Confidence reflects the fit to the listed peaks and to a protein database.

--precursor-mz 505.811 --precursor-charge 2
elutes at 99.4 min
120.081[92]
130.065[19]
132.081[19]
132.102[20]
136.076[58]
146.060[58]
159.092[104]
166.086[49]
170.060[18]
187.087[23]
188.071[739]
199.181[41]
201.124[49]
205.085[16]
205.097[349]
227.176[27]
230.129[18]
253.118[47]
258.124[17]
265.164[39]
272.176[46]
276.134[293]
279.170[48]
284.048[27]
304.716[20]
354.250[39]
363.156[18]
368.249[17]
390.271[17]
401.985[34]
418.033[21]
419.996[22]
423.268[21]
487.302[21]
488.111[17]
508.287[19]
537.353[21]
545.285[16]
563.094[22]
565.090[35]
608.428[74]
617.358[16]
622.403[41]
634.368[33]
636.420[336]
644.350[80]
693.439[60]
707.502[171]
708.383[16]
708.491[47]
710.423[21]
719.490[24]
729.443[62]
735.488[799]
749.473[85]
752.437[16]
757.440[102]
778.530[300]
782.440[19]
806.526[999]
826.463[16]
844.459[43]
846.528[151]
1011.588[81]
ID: LPRGLVVAW, probability 0.98
Modified residues: none | Calculated monoisotopic mass: 1009.6073 Da | Cleavages seen: 4 of 8 | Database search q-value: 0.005 | Protein match: Integrin alpha-11 (ITGA11, Q9UKX5) | Organism: Homo sapiens | Neutral mass: 1009.607 Da | Residues the ladder does not order: L1-L5
Peak assignments:
806.526  b(8)
735.488  b(7)
205.097  y(1)
636.420  b(6)
778.530  a(8)
276.134  y(2)
159.092  imm(W)
608.428  a(6)
622.403  internal PRGLVV
187.087  y(1)-H2O
537.353  b(5)
258.124  y(2)-H2O
368.249  b(7)++

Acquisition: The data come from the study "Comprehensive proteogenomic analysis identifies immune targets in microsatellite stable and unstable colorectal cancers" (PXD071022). The sample derives from Homo sapiens. Conditions of this sample: material: primary tumor tissue (colon); clinical group: colorectal adenocarcinoma; extract: HLA class I peptides (W6/32 immunoprecipitation). The experiment did not involve protease digestion of the sample. The measurements were made on Orbitrap Ascend.